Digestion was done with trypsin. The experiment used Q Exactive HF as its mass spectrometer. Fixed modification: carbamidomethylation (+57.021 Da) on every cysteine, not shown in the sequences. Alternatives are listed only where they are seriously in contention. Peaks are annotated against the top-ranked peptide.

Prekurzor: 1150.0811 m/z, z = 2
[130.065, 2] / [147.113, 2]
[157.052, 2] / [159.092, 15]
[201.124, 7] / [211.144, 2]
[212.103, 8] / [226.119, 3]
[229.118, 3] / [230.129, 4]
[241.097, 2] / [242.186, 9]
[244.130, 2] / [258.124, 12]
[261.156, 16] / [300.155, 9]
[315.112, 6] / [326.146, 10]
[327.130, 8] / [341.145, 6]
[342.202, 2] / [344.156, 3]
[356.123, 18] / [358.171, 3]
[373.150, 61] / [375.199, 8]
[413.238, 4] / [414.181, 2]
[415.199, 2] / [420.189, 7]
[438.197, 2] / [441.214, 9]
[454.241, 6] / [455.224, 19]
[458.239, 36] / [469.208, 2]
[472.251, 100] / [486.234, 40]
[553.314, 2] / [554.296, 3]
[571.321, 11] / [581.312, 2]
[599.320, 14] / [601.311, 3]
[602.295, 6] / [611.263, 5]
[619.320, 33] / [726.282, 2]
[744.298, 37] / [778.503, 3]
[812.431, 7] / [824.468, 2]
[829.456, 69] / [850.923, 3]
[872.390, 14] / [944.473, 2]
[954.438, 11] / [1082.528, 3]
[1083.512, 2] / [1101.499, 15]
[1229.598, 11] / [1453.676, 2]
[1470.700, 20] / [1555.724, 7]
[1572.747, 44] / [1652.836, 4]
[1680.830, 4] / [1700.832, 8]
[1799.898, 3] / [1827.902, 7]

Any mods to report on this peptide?
The answer is no.

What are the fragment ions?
{"472.251": "y4", "829.456": "y7", "373.150": "b3", "1572.747": "y14", "486.234": "b4", "458.239": "a4", "619.320": "y5", "1470.700": "b13", "455.224": "y4-NH3", "261.156": "y2", "159.092": "immonium W", "599.320": "b5", "258.124": "b2", "571.321": "a5", "326.146": "PNN internal", "242.186": "IK internal", "300.155": "ADI internal", "1700.832": "y15", "212.103": "PN internal", "375.199": "y3", "1555.724": "y14-NH3", "1827.902": "b16", "201.124": "DI-CO internal", "812.431": "y7-NH3", "602.295": "y5-NH3", "454.241": "y4-H2O", "315.112": "PGC internal", "230.129": "a2", "413.238": "ADII internal", "1680.830": "b15", "1652.836": "a15", "358.171": "y3-NH3", "850.923": "y15++", "229.118": "DI internal", "211.144": "PI internal", "342.202": "DII internal", "824.468": "b7", "1453.676": "b13-NH3", "244.130": "y2-NH3", "581.312": "b5-H2O", "147.113": "y1", "414.181": "PGCV internal"}

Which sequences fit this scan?
1. WADIIKPGCVNTDPIFPNNK [0.99]